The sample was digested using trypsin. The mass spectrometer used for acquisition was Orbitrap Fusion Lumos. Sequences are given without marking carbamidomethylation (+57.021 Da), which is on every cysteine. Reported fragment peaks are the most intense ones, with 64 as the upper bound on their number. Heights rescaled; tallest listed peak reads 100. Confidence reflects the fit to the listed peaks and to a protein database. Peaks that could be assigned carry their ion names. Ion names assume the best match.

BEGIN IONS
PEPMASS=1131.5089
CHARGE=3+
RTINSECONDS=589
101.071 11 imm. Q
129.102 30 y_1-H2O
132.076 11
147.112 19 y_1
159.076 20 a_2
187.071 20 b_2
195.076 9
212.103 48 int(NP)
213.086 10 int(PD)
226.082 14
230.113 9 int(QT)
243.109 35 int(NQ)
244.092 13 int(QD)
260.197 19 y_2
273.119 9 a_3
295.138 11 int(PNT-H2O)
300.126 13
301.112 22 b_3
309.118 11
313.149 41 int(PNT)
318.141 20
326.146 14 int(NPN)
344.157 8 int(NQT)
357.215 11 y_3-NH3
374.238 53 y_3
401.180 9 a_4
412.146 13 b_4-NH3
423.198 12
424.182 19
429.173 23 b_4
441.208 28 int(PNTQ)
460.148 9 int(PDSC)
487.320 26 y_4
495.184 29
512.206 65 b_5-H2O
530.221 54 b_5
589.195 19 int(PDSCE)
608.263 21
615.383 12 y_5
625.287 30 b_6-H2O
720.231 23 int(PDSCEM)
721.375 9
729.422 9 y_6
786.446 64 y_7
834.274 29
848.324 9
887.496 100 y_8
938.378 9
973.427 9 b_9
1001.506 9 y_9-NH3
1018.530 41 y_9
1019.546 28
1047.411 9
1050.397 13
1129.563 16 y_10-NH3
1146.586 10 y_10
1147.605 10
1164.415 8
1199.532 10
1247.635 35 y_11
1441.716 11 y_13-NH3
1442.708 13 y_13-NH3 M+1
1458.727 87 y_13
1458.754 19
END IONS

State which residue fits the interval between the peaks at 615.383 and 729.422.
Gap of 114.039 observed, consistent with residue mass 114.043 for asparagine (N).

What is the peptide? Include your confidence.
DANQTIQDSKPDSCEMNPNTQMTGNQLNLK (99%)

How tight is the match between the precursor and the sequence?
Referenced to the computed m/z of 1131.5099, the error is -0.9 ppm.

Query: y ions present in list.
y1, y2, y3, y4, y5, y6, y7, y8, y9, y10, y11 and y13.